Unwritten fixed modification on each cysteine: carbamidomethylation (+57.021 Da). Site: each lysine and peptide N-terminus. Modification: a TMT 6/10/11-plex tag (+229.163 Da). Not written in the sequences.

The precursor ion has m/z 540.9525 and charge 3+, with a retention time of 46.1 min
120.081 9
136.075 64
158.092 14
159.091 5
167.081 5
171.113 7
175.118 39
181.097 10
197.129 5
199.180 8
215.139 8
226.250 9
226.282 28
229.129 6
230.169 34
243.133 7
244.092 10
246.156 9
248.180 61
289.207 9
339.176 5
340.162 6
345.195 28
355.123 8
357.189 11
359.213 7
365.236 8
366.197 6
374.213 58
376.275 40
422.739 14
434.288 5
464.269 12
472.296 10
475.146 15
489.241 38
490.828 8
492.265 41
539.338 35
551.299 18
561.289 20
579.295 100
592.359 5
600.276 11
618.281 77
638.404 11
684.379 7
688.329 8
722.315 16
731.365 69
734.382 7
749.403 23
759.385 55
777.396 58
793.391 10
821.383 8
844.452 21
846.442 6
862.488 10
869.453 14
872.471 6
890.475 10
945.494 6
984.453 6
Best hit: DFSPTIIEDQAR (confident)
Mods: only the fixed ones
Theoretical neutral mass: 1619.8358 Da
Mass error: -0.1 ppm
Share of listed intensity explained: 63%
From protein: Terminal uridylyltransferase 7 (TUT7, Q5VYS8)
Protein positions: 1011-1022
Peak annotations: y(1) = 175.118, y(2) = 246.156, y(3) = 374.213, y(4) = 489.241, y(5) = 618.281, y(6) = 731.365, y(7) = 844.452, y(8) = 945.494, b(1) = 345.195, b(2) = 492.265, b(3) = 579.295, b(5) = 777.396, b(6) = 890.475, y(1)-NH3 = 158.092, y(2)-NH3 = 229.129, y(3)-NH3 = 357.189, y(5)-H2O = 600.276, b(3)-H2O = 561.289, b(5)-H2O = 759.385, b(6)-H2O = 872.471, a(2) = 464.269, a(3) = 551.299, a(5) = 749.403, a(6) = 862.488, int TI-H2O = 197.129, int TI = 215.139, int IE = 243.133, int DQ = 244.092, imm F = 120.081, intact tag = 230.169

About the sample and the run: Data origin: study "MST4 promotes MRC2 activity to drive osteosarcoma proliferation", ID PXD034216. The material is from Homo sapiens. Sample conditions: strain: SaOS-2; material: osteosarcoma cells; tmt mix: MST4 overexpression and empty vector control, three replicates each. The protein sample was treated with trypsin for digestion. Fragmentation by HCD; spectra measured on Orbitrap Fusion.